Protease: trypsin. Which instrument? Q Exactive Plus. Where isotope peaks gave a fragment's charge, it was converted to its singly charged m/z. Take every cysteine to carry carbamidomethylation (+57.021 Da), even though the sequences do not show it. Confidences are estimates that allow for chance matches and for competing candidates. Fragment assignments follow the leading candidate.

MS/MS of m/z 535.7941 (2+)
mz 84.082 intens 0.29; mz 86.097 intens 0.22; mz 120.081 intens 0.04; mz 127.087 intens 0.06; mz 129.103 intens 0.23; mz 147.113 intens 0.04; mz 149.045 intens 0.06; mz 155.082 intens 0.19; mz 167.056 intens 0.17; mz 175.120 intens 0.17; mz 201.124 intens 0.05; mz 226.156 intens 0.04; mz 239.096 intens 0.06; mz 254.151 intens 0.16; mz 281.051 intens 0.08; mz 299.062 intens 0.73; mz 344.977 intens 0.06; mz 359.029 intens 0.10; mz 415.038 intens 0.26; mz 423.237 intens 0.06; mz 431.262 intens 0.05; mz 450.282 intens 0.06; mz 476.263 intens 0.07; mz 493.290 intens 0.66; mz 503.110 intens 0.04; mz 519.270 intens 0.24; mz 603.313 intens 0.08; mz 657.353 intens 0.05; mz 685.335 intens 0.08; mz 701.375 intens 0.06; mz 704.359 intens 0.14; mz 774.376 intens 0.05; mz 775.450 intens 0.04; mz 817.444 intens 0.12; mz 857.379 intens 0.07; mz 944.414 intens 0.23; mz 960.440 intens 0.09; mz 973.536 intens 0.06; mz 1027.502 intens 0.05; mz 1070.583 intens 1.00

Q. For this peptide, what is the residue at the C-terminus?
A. Lysine, K.

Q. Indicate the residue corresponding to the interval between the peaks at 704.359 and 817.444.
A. With a residue mass of 113.084, leucine or isoleucine (L/I) matches the gap of 113.085.

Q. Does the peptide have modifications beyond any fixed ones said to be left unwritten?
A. No.

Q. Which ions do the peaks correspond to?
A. y1 +K 147.113 | y4 +GVQ 431.262 | y6 +GD 603.313 | y7 +T 704.359 | y8 +I 817.444 | y10 +GV 973.536 | b2 +PG 155.082 | b3 +V 254.151 | y1-H2O 129.103 | a2 127.087 | a3 226.156 | prec 1070.583 | immonium K-NH3 84.082 | immonium L/I 86.097

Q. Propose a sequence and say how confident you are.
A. {"PGVITGDGVQK": 0.99}

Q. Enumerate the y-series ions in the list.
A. y1, y4, y6, y7, y8 and y10.

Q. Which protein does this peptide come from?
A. Fructose-bisphosphate aldolase (fbaA, A0A7H8UE47), residues 10 to 20.